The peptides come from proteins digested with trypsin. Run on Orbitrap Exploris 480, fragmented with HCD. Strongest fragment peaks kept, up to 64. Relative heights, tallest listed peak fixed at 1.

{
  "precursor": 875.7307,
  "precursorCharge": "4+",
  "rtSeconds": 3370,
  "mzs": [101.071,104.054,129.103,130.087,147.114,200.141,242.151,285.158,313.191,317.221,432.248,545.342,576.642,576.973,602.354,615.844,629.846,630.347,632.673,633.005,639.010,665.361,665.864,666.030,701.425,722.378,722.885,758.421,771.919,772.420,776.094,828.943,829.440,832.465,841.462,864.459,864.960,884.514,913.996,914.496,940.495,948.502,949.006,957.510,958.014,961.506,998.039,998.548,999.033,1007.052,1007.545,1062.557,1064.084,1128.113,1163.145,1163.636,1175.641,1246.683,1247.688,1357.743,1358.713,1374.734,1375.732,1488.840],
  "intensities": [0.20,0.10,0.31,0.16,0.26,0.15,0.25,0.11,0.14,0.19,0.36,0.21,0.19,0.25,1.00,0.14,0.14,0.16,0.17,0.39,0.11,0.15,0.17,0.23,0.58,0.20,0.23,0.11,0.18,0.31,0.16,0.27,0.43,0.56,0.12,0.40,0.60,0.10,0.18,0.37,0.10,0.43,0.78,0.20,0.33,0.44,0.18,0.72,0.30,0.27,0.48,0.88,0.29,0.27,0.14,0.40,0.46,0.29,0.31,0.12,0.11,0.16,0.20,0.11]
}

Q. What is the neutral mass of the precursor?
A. Computed: 3498.894 Da. Method: (m/z − 1.00728) × 4.

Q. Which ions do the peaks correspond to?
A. y1 at 147.114, y3 at 317.221, y4 at 432.248, y6 at 602.354, y7 at 701.425, y8 at 832.465, y9 at 961.506, y10 at 1062.557, y11 at 1175.641, y12 at 1246.683, y13 at 1374.734, b2 at 200.141, b11++ at 629.846, b12++ at 665.361, b14++ at 722.378, b15++ at 771.919, b16++ at 828.943, b17++ at 864.459, b17+++ at 576.642, b18++ at 913.996, b19++ at 957.510, b20++ at 1007.052, b23++ at 1163.145, y1-H2O at 129.103, y1-NH3 at 130.087, b19-H2O++ at 948.502, b19-NH3++ at 949.006, b20-H2O++ at 998.039, internal LQ at 242.151, internal VNA at 285.158, internal LQA at 313.191, immonium Q at 101.071, immonium M at 104.054, b17+++ iso1 at 576.973, b11++ iso1 at 630.347, b12++ iso1 at 665.864, b14++ iso1 at 722.885, b15++ iso1 at 772.420, b16++ iso1 at 829.440, b17++ iso1 at 864.960, b18++ iso1 at 914.496, b19++ iso1 at 958.014, b20++ iso1 at 1007.545, y12 iso1 at 1247.688, y13 iso1 at 1375.732

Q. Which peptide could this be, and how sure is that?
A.
  AKVDKLLDDPYAGGVNAVSVLQALTEMVGLDAVK - very high, 99%

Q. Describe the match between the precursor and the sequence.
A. Expected m/z 875.7234; deviation +8.4 ppm.

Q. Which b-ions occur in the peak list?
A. b2, b11, b12, b14, b15, b16, b17, b18, b19, b20 and b23.

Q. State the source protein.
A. Heterodisulfide reductase subunit B (C3Y92_00560, A0A4P6HX43, Solidesulfovibrio carbinolicus), residues 101 to 134.